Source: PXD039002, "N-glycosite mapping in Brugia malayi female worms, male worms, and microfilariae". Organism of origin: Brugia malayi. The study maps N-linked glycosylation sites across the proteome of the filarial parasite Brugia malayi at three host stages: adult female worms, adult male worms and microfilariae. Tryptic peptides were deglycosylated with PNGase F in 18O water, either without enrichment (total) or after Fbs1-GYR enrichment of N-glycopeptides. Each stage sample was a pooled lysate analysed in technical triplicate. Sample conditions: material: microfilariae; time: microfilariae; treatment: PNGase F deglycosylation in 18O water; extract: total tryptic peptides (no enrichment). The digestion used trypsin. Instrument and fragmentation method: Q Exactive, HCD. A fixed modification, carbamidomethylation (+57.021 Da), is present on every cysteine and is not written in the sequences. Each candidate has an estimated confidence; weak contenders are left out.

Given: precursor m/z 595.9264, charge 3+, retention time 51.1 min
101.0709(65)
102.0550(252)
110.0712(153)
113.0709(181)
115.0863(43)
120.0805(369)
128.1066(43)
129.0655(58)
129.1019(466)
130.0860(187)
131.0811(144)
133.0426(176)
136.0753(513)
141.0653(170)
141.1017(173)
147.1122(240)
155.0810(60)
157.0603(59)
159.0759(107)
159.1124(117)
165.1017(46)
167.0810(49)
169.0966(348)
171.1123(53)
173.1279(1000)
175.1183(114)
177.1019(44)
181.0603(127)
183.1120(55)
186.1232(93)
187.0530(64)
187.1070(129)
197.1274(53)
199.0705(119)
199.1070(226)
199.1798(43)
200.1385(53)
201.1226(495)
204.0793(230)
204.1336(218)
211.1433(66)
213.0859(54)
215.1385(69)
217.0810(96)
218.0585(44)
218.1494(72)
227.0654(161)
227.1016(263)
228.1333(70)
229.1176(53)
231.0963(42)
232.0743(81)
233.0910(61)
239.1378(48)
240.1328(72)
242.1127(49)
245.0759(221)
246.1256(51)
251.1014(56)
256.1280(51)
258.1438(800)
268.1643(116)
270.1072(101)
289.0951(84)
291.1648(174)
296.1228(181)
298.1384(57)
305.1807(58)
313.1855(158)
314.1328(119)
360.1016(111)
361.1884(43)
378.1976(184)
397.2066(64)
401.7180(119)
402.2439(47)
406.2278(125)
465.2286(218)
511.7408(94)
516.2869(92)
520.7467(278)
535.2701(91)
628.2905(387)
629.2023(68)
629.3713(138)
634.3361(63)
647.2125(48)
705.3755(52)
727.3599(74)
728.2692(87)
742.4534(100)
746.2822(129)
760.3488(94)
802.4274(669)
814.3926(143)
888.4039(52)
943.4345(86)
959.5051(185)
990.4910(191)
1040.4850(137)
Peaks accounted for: 147.1122 = y1, 204.1336 = y2, 291.1648 = y3, 378.1976 = y4, 465.2286 = y5, 628.2905 = y6, 727.3599 = y7, 814.3926 = y8, 943.4345 = y9, 1040.4850 = y10, 520.7467 = y10 2+, 159.0759 = b2, 647.2125 = b6, 746.2822 = b7, 129.1019 = y1-H2O, 130.0860 = y1-NH3, 186.1232 = y2-H2O, 187.1070 = y2-NH3, 511.7408 = y10-H2O 2+, 141.0653 = b2-H2O, 270.1072 = b3-H2O, 629.2023 = b6-H2O, 728.2692 = b7-H2O, 131.0811 = a2, 296.1228 = internal PES-H2O, 314.1328 = internal PES, 360.1016 = internal DED, 102.0550 = imm. E, 136.0753 = imm. Y
Proposed sequence: GTEDEDVPESVYSSSGK
Match confidence: high, 99%
Other possibilities: none
Modified residues: none
Mass error: -0.8 ppm
Backbone bonds with an ion: 12 of 16
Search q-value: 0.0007
Species: Brugia malayi
Measured neutral mass: 1784.757 Da